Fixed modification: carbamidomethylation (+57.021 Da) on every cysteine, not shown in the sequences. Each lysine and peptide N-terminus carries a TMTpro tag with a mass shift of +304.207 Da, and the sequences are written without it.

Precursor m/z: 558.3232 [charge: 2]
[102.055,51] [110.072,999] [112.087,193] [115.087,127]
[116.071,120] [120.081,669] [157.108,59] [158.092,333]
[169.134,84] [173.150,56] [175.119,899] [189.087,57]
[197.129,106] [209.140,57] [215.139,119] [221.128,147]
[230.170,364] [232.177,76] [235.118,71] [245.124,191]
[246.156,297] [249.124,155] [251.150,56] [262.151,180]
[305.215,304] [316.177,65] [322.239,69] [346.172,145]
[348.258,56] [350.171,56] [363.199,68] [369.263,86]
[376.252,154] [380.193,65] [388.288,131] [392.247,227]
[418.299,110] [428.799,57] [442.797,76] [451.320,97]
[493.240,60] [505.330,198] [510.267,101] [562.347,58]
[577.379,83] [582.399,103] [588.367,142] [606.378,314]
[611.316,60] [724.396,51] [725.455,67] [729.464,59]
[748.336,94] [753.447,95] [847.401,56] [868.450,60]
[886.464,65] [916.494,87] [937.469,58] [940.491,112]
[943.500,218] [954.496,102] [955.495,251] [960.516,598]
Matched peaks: y1 +R = 175.119; y2 +S = 262.151; y3 +T = 363.199; y4 +F = 510.267; y5 +T = 611.316; y6 +I = 724.396; b1 +S = 392.247; b2 +I = 505.330; b3 +T = 606.378; b4 +F = 753.447; y1-H2O = 157.108; y1-NH3 = 158.092; y2-NH3 = 245.124; y3-NH3 = 346.172; y4-NH3 = 493.240; b3-H2O = 588.367; a4 = 725.455; int. TFT = 350.171; imm(R-NH3) = 112.087; imm(F) = 120.081; tag ion = 305.215
Best candidate: SITFTSR
Confidence: 0.95
Molecular formula: C43[13C]7H83N11[15N]2O15
Calculated monoisotopic mass: 1114.6307 Da
Error: +1.0 ppm
Explained intensity: 43%
Bond coverage: 6 of 6
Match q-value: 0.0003
Measured neutral mass: 1114.632 Da

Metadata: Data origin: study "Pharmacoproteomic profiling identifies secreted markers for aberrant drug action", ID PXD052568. Biological source: Homo sapiens. Secretome or cell samples prepared by SP3 with trypsin/LysC digestion, TMT or TMTpro labelling, and high-pH reversed-phase fractionation. Nano-LC C18 (50 cm) separation, data-dependent HCD on Q Exactive or Orbitrap Fusion Lumos. Conditions of this sample: strain: HepaRG. Proteolysis was carried out with trypsin.